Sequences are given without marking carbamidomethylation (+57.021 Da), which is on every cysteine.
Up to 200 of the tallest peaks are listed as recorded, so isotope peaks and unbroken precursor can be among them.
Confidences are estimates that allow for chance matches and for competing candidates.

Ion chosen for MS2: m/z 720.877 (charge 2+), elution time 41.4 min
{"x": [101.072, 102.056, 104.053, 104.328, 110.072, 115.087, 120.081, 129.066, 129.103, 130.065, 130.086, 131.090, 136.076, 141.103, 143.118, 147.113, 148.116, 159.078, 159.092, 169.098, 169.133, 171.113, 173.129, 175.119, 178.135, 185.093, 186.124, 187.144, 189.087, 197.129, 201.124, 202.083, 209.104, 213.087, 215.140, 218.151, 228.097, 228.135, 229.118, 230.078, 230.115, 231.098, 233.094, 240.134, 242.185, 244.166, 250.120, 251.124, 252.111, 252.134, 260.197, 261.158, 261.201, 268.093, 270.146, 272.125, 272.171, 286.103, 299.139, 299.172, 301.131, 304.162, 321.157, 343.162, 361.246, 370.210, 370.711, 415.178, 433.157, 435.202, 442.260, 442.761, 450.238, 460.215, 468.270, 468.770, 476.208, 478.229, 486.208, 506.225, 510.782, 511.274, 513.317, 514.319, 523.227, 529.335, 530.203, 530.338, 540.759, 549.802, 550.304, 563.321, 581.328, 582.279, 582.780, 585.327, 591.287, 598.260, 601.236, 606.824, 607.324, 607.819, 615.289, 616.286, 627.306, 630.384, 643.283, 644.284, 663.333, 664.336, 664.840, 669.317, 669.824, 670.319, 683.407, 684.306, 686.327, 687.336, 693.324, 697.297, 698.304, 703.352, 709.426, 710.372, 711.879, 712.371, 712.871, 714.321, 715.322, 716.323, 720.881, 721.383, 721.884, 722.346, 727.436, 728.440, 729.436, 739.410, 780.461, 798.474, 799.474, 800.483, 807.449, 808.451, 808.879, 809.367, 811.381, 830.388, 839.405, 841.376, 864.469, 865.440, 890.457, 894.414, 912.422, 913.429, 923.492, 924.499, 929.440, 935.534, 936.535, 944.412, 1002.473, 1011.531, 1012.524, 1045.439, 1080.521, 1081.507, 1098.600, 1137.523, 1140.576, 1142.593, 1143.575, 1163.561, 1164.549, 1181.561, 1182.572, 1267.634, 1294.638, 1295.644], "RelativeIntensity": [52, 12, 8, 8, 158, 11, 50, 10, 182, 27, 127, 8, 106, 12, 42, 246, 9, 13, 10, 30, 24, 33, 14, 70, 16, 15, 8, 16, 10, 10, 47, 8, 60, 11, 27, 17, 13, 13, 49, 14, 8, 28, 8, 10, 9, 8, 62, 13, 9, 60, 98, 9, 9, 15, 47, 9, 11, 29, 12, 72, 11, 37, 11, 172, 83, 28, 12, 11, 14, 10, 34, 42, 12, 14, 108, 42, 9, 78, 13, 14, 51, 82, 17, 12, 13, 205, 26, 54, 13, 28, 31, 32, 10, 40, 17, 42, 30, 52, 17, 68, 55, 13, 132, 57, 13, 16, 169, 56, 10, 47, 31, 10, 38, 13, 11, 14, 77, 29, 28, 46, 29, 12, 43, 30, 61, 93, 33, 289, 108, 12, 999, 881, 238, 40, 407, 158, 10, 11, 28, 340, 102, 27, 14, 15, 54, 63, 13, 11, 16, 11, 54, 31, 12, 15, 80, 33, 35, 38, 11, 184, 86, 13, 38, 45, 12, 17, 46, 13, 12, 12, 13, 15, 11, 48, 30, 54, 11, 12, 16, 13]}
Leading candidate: LDNYHAPTPATLK [99%]
Intensity explained: 77% | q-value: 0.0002
Peak identities:
* 110.072 = immonium H
* 129.103 = y1-H2O
* 130.086 = y1-NH3
* 131.090 = y1-NH3 13C
* 136.076 = immonium Y
* 141.103 = int. AP-CO
* 147.113 = y1
* 148.116 = y1 13C
* 169.098 = int. AP
* 187.144 = int. TL-CO
* 197.129 = int. TL-H2O
* 201.124 = a2
* 202.083 = int. DN-CO
* 209.104 = int. HA
* 215.140 = int. TL
* 229.118 = b2
* 230.078 = int. DN
* 242.185 = y2-H2O
* 252.134 = int. APT-H2O
* 260.197 = y2
* 261.201 = y2 13C
* 270.146 = int. APT
* 301.131 = int. YH
* 343.162 = b3
* 361.246 = y3
* 468.270 = y9++
* 468.770 = y9++ 13C
* 478.229 = a4
* 486.208 = int. NYHA
* 506.225 = b4
* 529.335 = y5
* 530.203 = int. DNYH
* 530.338 = y5 13C
* 540.759 = b10++
* 549.802 = y10++
* 550.304 = y10++ 13C
* 581.328 = int. PTPATL
* 582.279 = b11-H2O++
* 582.780 = b11-H2O++ 13C
* 591.287 = b11++
* 606.824 = y11++
* 607.324 = y11++ 13C
* 615.289 = a5
* 616.286 = a5 13C
* 630.384 = y6
* 643.283 = b5
* 644.284 = b5 13C
* 664.336 = y12++
* 664.840 = y12++ 13C
* 686.327 = a6
* 687.336 = a6 13C
* 697.297 = b6-NH3
* 698.304 = b6-NH3 13C
* 709.426 = y7-H2O
* 711.879 = precursor-H2O++
* 712.371 = precursor-NH3++
* 712.871 = precursor-NH3++ 13C
* 714.321 = b6
* 715.322 = b6 13C
* 716.323 = b6 13C2
* 720.881 = precursor++
* 721.383 = precursor++ 13C
* 721.884 = precursor++ 13C2
* 727.436 = y7
* 728.440 = y7 13C
* 780.461 = y8-H2O
* 798.474 = y8
* 799.474 = y8 13C
* 800.483 = y8 13C2
* 811.381 = b7
* 894.414 = b8-H2O
* 912.422 = b8
* 913.429 = b8 13C
* 935.534 = y9
* 936.535 = y9 13C
* 1080.521 = b10
* 1098.600 = y10
* 1181.561 = b11
* 1182.572 = b11 13C
* 1294.638 = b12
* 1295.644 = b12 13C

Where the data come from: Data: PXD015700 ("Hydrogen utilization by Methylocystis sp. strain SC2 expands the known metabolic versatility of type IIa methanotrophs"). Species of origin: Methylocystis hydrogenophila. Conditions of this sample: strain: SC2; material: cells. Protein digestion was performed with trypsin. Recorded on Q Exactive.